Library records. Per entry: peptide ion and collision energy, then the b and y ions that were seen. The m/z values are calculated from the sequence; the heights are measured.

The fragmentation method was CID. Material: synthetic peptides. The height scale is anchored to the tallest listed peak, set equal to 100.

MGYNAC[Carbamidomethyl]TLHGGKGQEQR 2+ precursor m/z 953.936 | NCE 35
303.178 10 y(2)
352.133 1 b(3)
430.223 1 y(8)++
432.220 4 y(3)
466.175 1 b(4)
498.752 2 y(9)++
537.213 5 b(5)
555.294 1 y(10)++
560.279 4 y(4)
617.300 34 y(5)
674.300 1 b(13)++
685.833 8 y(12)++
697.243 2 b(6)
721.352 15 y(13)++
738.330 1 b(14)++
745.395 8 y(6)
778.373 18 y(14)++
798.291 2 b(7)
802.417 22 y(7)
859.438 100 y(8)
866.880 3 b(16)++
911.375 4 b(8)
996.497 68 y(9)
1048.434 34 b(9)
1105.455 8 b(10)
1109.581 20 y(10)
1162.477 3 b(11)
1210.629 17 y(11)
1290.572 19 b(12)
1347.593 1 b(13)
1370.659 13 y(12)
1441.696 4 y(13)
1475.652 4 b(14)
1555.739 1 y(14)
1604.694 12 b(15)
1732.753 4 b(16)

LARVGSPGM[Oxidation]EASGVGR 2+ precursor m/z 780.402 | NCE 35
232.140 4 y(2)
331.209 9 y(3)
341.230 25 b(3)
388.230 16 y(4)
440.203 17 y(9)++
440.298 17 b(4)
443.234 7 b(9)++
475.262 14 y(5)
497.319 11 b(5)
507.755 3 b(10)++
532.245 4 y(11)++
543.274 10 b(11)++
546.299 100 y(6)
584.352 39 b(6)
610.290 19 y(13)++
615.301 25 b(13)++
664.835 13 b(14)++
675.342 22 y(7)
681.404 14 b(7)
688.341 37 y(14)++
693.346 8 b(15)++
738.426 34 b(8)
822.377 11 y(8)
879.399 6 y(9)
885.461 7 b(9)
976.452 49 y(10)
1014.504 39 b(10)
1063.484 15 y(11)
1085.541 15 b(11)
1120.505 45 y(12)
1172.573 16 b(12)
1219.574 34 y(13)
1229.594 6 b(13)
1328.663 10 b(14)
1385.684 17 b(15)

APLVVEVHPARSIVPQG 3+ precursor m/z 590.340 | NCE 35
169.097 1 b(2)
204.098 1 y(2)
282.181 8 b(3)
301.151 29 y(3)
381.250 14 b(4)
400.219 3 y(4)
414.240 1 y(8)++
423.248 6 b(8)++
462.767 10 y(9)++
471.774 1 b(9)++
480.318 4 b(5)
507.293 1 b(10)++
513.303 1 y(5)
531.296 3 y(10)++
580.830 13 y(11)++
585.343 1 b(11)++
600.335 1 y(6)
609.361 7 b(6)
628.859 2 b(12)++
645.352 11 y(12)++
685.401 13 b(13)++
694.886 89 y(13)++
708.429 3 b(7)
734.935 61 b(14)++
744.420 40 y(14)++
756.436 1 y(7)
783.462 5 b(15)++
800.962 100 y(15)++
827.473 1 y(8)
845.488 6 b(8)
849.489 6 y(16)++
924.526 13 y(9)
942.541 1 b(9)
1013.578 1 b(10)
1061.585 2 y(10)
1160.653 1 y(11)

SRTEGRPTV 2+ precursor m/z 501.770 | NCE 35
219.134 7 y(2)
236.648 2 y(4)++
244.140 18 b(2)
265.158 1 y(5)++
266.130 1 b(5)++
316.187 32 y(3)
344.180 84 b(6)++
345.188 9 b(3)
380.203 2 y(7)++
392.707 2 b(7)++
443.230 60 b(8)++
458.254 12 y(8)++
472.288 10 y(4)
474.231 81 b(4)
529.309 100 y(5)
531.252 12 b(5)
658.352 21 y(6)
687.353 14 b(6)
759.400 86 y(7)
784.406 1 b(7)
885.454 2 b(8)

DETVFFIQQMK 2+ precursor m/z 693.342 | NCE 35
245.077 5 b(2)
278.153 3 y(2)
324.181 1 y(5)++
346.124 9 b(3)
406.212 13 y(3)
445.193 15 b(4)
471.249 1 y(7)++
520.784 1 y(8)++
534.270 29 y(4)
571.307 7 y(9)++
592.261 15 b(5)
635.829 1 y(10)++
647.354 20 y(5)
739.330 10 b(6)
794.423 37 y(6)
852.414 19 b(7)
941.491 100 y(7)
980.472 12 b(8)
1040.560 11 y(8)
1108.531 6 b(9)
1141.607 8 y(9)
1239.571 16 b(10)
1270.650 1 y(10)

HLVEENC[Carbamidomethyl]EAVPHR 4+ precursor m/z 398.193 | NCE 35
126.079 1 b(2)++
137.082 1 y(3)+++
156.593 1 y(2)++
170.105 1 y(4)+++
175.119 3 y(1)
193.784 1 y(5)+++
205.119 8 y(3)++
240.134 5 b(4)++
251.150 7 b(2)
254.653 13 y(4)++
290.141 52 y(7)+++
290.172 52 y(5)++
304.656 13 b(5)++
328.156 28 y(8)+++
350.219 28 b(3)
354.693 53 y(6)++
361.677 33 b(6)++
371.170 19 y(9)+++
409.231 17 y(3)
414.184 3 y(10)+++
434.708 100 y(7)++
441.692 28 b(7)++
447.207 2 y(11)+++
472.551 4 b(12)+++
479.261 33 b(4)
491.730 44 y(8)++
508.299 2 y(4)
541.732 6 b(9)++
556.251 8 y(9)++
579.336 2 y(5)
591.266 2 b(10)++
608.304 17 b(5)
670.307 1 y(11)++
708.322 1 b(12)++
708.379 1 y(6)
722.347 4 b(6)
868.409 1 y(7)
882.377 1 b(7)
1082.457 1 b(9)

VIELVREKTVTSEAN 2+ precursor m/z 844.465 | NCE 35
333.140 1 y(3)
342.202 10 b(3)
420.173 5 y(4)
420.253 5 b(7)++
425.219 1 y(8)++
455.286 15 b(4)
484.300 3 b(8)++
521.220 20 y(5)
554.355 8 b(5)
584.358 8 b(10)++
617.325 18 y(11)++
620.289 9 y(6)
634.882 9 b(11)++
673.867 17 y(12)++
678.398 12 b(12)++
710.456 35 b(6)
721.336 17 y(7)
738.389 16 y(13)++
742.920 38 b(13)++
778.438 67 b(14)++
794.931 9 y(14)++
839.499 1 b(7)
849.431 1 y(8)
967.594 71 b(8)
978.474 7 y(9)
1068.641 17 b(9)
1134.575 12 y(10)
1167.710 100 b(10)
1233.643 7 y(11)
1268.757 16 b(11)
1346.727 2 y(12)
1355.789 7 b(12)
1475.770 1 y(13)
1484.832 1 b(13)

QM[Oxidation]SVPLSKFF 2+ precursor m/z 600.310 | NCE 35
276.101 2 b(2)
313.155 7 y(2)
321.186 1 y(5)++
363.133 1 b(3)
369.713 1 y(6)++
419.247 1 y(7)++
441.250 4 y(3)
444.236 10 b(8)++
462.202 9 b(4)
517.771 20 b(9)++
528.282 7 y(4)
536.281 1 y(9)++
641.366 2 y(5)
672.339 2 b(6)
738.419 100 y(6)
759.371 3 b(7)
837.487 2 y(7)
887.466 7 b(8)
924.519 6 y(8)
1034.534 1 b(9)
1071.554 1 y(9)

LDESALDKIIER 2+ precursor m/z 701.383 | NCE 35
229.118 5 b(2)
304.162 5 y(2)
358.161 5 b(3)
387.229 3 y(6)++
417.246 21 y(3)
436.722 1 b(8)++
443.771 6 y(7)++
445.193 4 b(4)
479.290 8 y(8)++
493.264 1 b(9)++
516.230 10 b(5)
522.806 41 y(9)++
530.330 24 y(4)
587.327 100 y(10)++
614.327 2 b(11)++
629.314 7 b(6)
644.841 35 y(11)++
658.425 63 y(5)
744.341 14 b(7)
773.452 53 y(6)
872.436 6 b(8)
886.536 47 y(7)
957.573 26 y(8)
985.520 15 b(9)
1044.605 21 y(9)
1098.604 4 b(10)
1173.647 8 y(10)
1227.647 11 b(11)
1288.674 2 y(11)

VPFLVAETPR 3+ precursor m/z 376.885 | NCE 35
175.119 12 y(1)
187.113 60 y(3)++
197.128 13 b(2)
251.635 4 y(4)++
272.172 90 y(2)
287.153 3 y(5)++
336.687 2 y(6)++
344.197 2 b(3)
393.229 1 y(7)++
457.281 99 b(4)
502.262 3 y(4)
515.290 3 y(9)++
556.349 100 b(5)
573.299 2 y(5)
627.386 9 b(6)
756.429 2 b(7)

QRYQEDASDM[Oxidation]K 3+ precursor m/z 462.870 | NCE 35
143.087 1 b(2)++
147.113 6 y(1)
205.091 1 y(3)++
224.619 1 b(3)++
248.607 3 y(4)++
284.126 9 y(5)++
285.167 9 b(2)
288.648 9 b(4)++
294.148 26 y(2)
341.639 14 y(6)++
353.169 23 b(5)++
406.161 22 y(7)++
409.175 24 y(3)
410.683 52 b(6)++
446.201 83 b(7)++
448.230 100 b(3)
470.190 3 y(8)++
489.717 4 b(8)++
496.207 49 y(4)
547.231 30 b(9)++
567.244 32 y(5)
620.749 22 b(10)++
629.772 30 y(10)++
682.271 31 y(6)
705.331 5 b(5)
811.314 7 y(7)
820.358 5 b(6)
891.396 1 b(7)